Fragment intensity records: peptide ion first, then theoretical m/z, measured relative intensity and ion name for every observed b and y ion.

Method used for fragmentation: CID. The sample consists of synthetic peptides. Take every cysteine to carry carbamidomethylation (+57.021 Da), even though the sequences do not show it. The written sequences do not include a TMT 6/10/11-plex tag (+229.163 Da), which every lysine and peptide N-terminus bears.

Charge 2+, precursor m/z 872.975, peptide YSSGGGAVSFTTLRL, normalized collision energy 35
288.203	2	y2
393.234	12	b1
401.287	3	y3
419.245	1	y7++
468.779	1	y8++
480.266	8	b2
502.335	4	y4
504.298	1	y9++
561.319	1	y11++
567.298	8	b3
589.830	2	y12++
603.382	8	y5
624.319	8	b4
633.346	5	y13++
676.862	2	y14++
681.341	6	b5
738.362	11	b6
750.451	22	y6
807.428	100	b14++
809.399	35	b7
837.483	15	y7
908.468	25	b8
936.551	10	y8
995.500	17	b9
1007.588	4	y9
1064.610	4	y10
1121.631	6	y11
1142.568	11	b10
1178.653	13	y12
1243.616	7	b11
1265.685	14	y13
1344.663	4	b12
1352.717	32	y14
1457.747	2	b13

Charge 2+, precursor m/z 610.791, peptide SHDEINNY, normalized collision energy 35
296.124	11	y2
349.669	7	b4++
406.211	11	b5++
410.167	19	y3
454.261	11	b2
463.232	44	b6++
520.254	100	b7++
523.251	7	y4
569.288	19	b3
698.331	22	b4
811.415	67	b5
925.458	37	b6

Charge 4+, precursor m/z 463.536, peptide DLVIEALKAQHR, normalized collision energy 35
175.119	1	y1
256.140	2	y4++
312.178	4	y2
327.877	3	y6+++
345.197	5	b1
351.556	9	y7+++
394.570	14	y8+++
432.265	42	y9+++
434.769	28	y5++
440.236	5	y3
458.281	5	b2
491.311	31	y6++
511.274	15	y4
526.830	66	y7++
557.350	62	b3
559.675	6	b11+++
591.351	100	y8++
647.893	36	y9++
670.434	22	b4
799.476	7	b5
870.513	5	b6

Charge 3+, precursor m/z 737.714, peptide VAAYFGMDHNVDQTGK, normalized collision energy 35
329.239	6	b1
376.276	8	y1
400.276	3	b2
433.297	25	y2
471.313	5	b3
534.345	29	y3
564.304	26	y8++
611.300	34	b9++
621.817	3	y9++
634.376	9	b4
662.403	41	y4
668.321	100	b10++
687.338	3	y10++
715.848	8	y11++
717.856	37	b11++
775.369	75	b12++
777.430	60	y5
781.445	8	b5
789.383	4	y12++
838.466	7	b6
839.398	31	b13++
870.914	2	y13++
876.499	27	y6
889.922	7	b14++
906.433	5	y14++
918.433	3	b15++
941.951	4	y15++
969.507	6	b7
990.542	19	y7
1084.533	26	b8
1127.601	1	y8
1221.592	3	b9
1242.628	1	y9

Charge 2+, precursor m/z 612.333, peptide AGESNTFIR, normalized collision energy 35
175.119	10	y1
288.203	5	y2
301.207	21	b1
358.229	12	b2
435.271	9	y3
487.271	70	b3
536.319	10	y4
574.303	16	b4
650.362	7	y5
688.346	38	b5
737.394	77	y6
789.394	70	b6
866.437	8	y7
923.458	56	y8
936.462	100	b7
1049.547	61	b8

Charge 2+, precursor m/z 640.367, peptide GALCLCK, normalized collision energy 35
287.192	26	b1
358.229	70	b2
376.276	45	y1
471.313	60	b3
536.306	79	y2
631.344	65	b4
649.390	40	y3
744.428	33	b5
809.421	100	y4
904.458	31	b6
922.505	94	y5
993.542	26	y6

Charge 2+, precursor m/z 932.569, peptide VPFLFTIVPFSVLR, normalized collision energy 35
329.239	21	b1
573.360	4	b3
686.444	7	b4
718.425	18	y6
719.926	5	y12++
768.453	4	y13++
817.493	11	y7
833.512	9	b5
1031.625	11	y9
1047.644	4	b7
1146.712	13	b8
1178.693	15	y10
1291.777	6	y11
1390.834	1	b10
1438.846	4	y12
1535.898	100	y13
1690.018	3	b13

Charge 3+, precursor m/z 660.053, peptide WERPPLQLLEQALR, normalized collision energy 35
288.203	5	y2
351.200	14	b3++
359.240	7	y3
416.250	14	b1
448.253	2	b5++
485.788	2	y8++
487.299	70	y4
504.795	7	b6++
545.292	34	b2
568.824	34	b7++
590.856	5	y10++
616.341	41	y5
625.366	25	b8++
639.382	45	y11++
681.908	30	b9++
701.393	23	b3
717.433	39	y12++
729.425	48	y6
746.430	89	b10++
781.954	16	y13++
798.446	2	b4
810.459	84	b11++
842.509	32	y7
845.978	100	b12++
895.499	2	b5
902.520	61	b13++
970.568	23	y8
1008.583	2	b6
1083.652	5	y9
1136.641	2	b7
1180.705	5	y10
1249.725	2	b8
1277.758	20	y11

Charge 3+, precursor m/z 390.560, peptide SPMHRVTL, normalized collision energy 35
132.102	7	y1
233.150	10	y2
313.193	100	y5++
317.202	35	b1
332.218	36	y3
341.681	14	b4++
378.713	5	y6++
414.255	4	b2
419.731	29	b5++
427.239	3	y7++
469.266	31	b6++
488.319	33	y4
519.789	41	b7++
545.295	39	b3
625.378	44	y5
682.354	1	b4
756.419	1	y6

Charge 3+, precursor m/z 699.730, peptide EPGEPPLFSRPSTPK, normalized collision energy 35
331.208	10	y4++
359.213	27	b1
376.276	2	y1
473.328	10	y2
501.301	1	y7++
513.287	3	b3
574.376	2	y3
642.330	30	b4
661.408	2	y4
670.364	13	b10++
679.903	4	y10++
728.430	87	y11++
739.382	2	b5
758.461	17	y5
812.930	2	b13++
821.462	2	y13++
861.457	4	b14++
869.988	100	y14++
949.519	4	b7
1001.594	1	y7
1096.588	1	b8
1455.852	1	y11
1584.895	1	y12